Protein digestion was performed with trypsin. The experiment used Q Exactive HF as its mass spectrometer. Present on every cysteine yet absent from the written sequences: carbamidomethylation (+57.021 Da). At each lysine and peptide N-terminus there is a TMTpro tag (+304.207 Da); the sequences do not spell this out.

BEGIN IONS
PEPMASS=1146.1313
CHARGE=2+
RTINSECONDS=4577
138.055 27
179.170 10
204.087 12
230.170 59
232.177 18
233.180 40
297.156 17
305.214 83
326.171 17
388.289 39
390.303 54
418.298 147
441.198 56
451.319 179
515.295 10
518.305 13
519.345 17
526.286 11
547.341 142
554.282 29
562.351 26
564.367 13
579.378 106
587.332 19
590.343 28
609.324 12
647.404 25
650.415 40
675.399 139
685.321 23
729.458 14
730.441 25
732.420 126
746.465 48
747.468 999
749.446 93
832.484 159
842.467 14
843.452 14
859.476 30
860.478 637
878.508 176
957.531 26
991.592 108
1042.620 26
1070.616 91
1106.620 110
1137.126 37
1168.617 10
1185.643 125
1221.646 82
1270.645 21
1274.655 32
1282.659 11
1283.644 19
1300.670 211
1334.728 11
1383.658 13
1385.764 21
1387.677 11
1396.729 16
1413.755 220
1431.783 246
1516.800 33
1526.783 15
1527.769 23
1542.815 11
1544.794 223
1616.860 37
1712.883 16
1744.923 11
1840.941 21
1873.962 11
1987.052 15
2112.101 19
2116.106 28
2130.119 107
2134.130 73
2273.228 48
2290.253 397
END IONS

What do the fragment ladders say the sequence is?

A precursor at m/z 1146.1313 with charge 2+ means a neutral mass of 2290.248 Da.

Take water plus a proton (19.018) as the start and read the y series from the C-terminus:
y1 451.319: +432.301 = K(+304.21)
y2 579.378: +128.059 = Q
y3 650.415: +71.037 = A
y4 747.468: +97.053 = P
y5 878.508: +131.040 = M
y6 991.592: +113.084 = L/I
y7 1106.620: +115.028 = D
y8 1221.646: +115.026 = D
y9 1334.728: +113.082 = L/I
y10 1431.783: +97.055 = P
y12 1616.860: +185.077 = a gap that could be A + N, or G + Q
y13 1744.923: +128.063 = Q
y14 1873.962: +129.039 = E
Step from the final y ion to the whole peptide (MH+): 417.29 = L/I with the terminal +304.21

b ions read from the N-terminal end; the starting point is a proton (1.007):
b1 418.298: +417.291 = L/I with the terminal +304.21
b2 547.341: +129.043 = E
b3 675.399: +128.058 = Q
b4 732.420: +57.021 = G
b5 860.478: +128.058 = Q
b6 957.531: +97.053 = P
b7 1070.616: +113.085 = L/I
b8 1185.643: +115.027 = D
b9 1300.670: +115.027 = D
b10 1413.755: +113.085 = L/I
b11 1544.794: +131.039 = M
b13 1712.883: +168.089 = a gap that could be A + P
b14 1840.941: +128.058 = Q
The whole peptide (MH+ - H2O) lies 432.30 above the last b ion, matching K(+304.21)

So the match is LEQGQPIDDLMPAQK, and its mass works out to 2290.249 Da. The ladders do not distinguish L from I.

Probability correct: 99%
Identified fragments: 747.468: y4 | 860.478: b5 | 1431.783: y10 | 1544.794: b11 | 1413.755: b10 | 1300.670: b9 | 451.319: y1 | 878.508: y5 | 832.484: a5 | 418.298: b1 | 547.341: b2 | 675.399: b3 | 732.420: b4 | 1185.643: b8 | 1106.620: y7 | 991.592: y6 | 579.378: y2 | 1070.616: b7 | 305.214: whole tag | 1221.646: y8 | 441.198: int PIDD | 390.303: a1 | 650.415: y3 | 1137.126: prec-H2O++ | 1616.860: y12 | 1516.800: a11 | 554.282: int PIDDL | 1042.620: a7 | 957.531: b6 | 562.351: y2-NH3 | 730.441: y4-NH3 | 647.404: a3 | 685.321: int PIDDLM | 1527.769: b11-NH3 | 1385.764: a10 | 1840.941: b14 | 1283.644: b9-NH3 | 519.345: a2 | 326.171: int PID | 297.156: int PAQ | 1396.729: b10-NH3 | 1712.883: b13 | 1526.783: b11-H2O | 843.452: b5-NH3 | 729.458: y4-H2O | 842.467: b5-H2O | 1282.659: b9-H2O | 1873.962: y14 | 1334.728: y9 | 1744.923: y13 | 1542.815: y11-NH3 | 1168.617: b8-NH3